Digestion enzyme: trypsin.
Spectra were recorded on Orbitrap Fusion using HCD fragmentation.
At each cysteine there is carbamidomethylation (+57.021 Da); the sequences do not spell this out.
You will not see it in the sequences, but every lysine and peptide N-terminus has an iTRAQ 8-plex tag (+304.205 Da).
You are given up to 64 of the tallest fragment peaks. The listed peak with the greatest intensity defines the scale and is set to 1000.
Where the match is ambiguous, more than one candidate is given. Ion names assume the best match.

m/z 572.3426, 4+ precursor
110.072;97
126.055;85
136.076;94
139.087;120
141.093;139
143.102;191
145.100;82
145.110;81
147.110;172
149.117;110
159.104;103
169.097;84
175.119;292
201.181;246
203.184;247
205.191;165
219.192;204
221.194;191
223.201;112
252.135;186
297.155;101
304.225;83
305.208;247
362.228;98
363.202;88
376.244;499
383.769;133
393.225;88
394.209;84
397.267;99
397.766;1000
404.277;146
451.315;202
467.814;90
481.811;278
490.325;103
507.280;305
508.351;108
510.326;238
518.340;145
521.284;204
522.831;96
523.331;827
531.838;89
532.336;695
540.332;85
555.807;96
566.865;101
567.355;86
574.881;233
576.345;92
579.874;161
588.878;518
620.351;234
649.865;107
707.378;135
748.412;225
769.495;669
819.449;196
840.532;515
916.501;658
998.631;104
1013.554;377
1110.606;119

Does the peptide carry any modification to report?
None to report.

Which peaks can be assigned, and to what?
175.119 = y1, 393.225 = y3, 521.284 = y4, 620.351 = y5, 748.412 = y6, 819.449 = y7, 916.501 = y8, 1013.554 = y9, 507.280 = y9 2+, 1110.606 = y10, 555.807 = y10 2+, 397.766 = b2 2+, 481.811 = b4 2+, 532.336 = b5 2+, 588.878 = b6 2+, 523.331 = b5-H2O 2+, 579.874 = b6-H2O 2+, 169.097 = internal PA, 297.155 = internal PAQ, 363.202 = internal PPPA, 394.209 = internal PPAQ

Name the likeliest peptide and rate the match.
GKPATLPPPAQVQAFR
How sure: 0.99

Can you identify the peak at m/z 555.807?
m/z 555.807 is due to y10 2+, that is, the last 10 residues (PPPAQVQAFR), charge 2+.

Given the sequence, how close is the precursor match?
The computed m/z is 572.3440; the error is therefore -2.5 ppm.

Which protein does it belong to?
Myomesin-3 (MYOM3, A0A4X1VZ22), residues 756 to 771; number of other genes with the same peptide: 1.

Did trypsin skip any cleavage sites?
The peptide contains none.